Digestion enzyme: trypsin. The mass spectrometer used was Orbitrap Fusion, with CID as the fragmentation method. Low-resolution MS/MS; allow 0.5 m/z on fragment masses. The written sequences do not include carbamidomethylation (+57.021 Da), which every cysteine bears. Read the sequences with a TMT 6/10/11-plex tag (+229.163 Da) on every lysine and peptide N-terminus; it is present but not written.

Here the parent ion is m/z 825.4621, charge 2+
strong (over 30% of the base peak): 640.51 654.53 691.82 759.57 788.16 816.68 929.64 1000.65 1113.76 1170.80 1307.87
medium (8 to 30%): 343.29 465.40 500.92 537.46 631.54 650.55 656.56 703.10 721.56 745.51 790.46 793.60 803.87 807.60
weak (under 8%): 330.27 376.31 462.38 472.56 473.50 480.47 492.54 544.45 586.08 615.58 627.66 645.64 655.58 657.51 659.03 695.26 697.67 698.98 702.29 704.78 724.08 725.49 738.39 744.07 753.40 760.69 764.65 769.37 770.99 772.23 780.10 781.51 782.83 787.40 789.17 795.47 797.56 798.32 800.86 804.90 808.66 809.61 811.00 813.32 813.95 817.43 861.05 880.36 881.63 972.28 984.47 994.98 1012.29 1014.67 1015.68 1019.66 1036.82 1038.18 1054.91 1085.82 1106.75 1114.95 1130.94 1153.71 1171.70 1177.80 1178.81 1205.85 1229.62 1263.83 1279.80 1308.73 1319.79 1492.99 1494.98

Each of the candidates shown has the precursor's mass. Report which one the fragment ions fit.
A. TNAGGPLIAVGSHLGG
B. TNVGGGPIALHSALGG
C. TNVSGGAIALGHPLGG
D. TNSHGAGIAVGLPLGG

TNVSGGAIALGHPLGG, listed as C.

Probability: 0.99
Labelled peaks: y4+ 343.29 | y5+ 480.47 | y6+ 537.46 | y7+ 650.55 | y8+ 721.56 | y12+ 1019.66 | y13+ 1106.75 | y14+ 1205.85 | y15+ 1319.79 | b3+ 544.45 | b4+ 631.54 | b6+ 745.51 | b8+ 929.64 | b9+ 1000.65 | b10+ 1113.76 | b11+ 1170.80 | b12+ 1307.87 | b12++ 654.53 | b13++ 703.10 | b14++ 759.57 | b15++ 788.16 | y5-H2O+ 462.38 | b11-NH3+ 1153.71 | a10+ 1085.82 | parent-H2O++ 816.68 | b10+ M+1 1114.95 | b11+ M+1 1171.70 | b12+ M+1 1308.73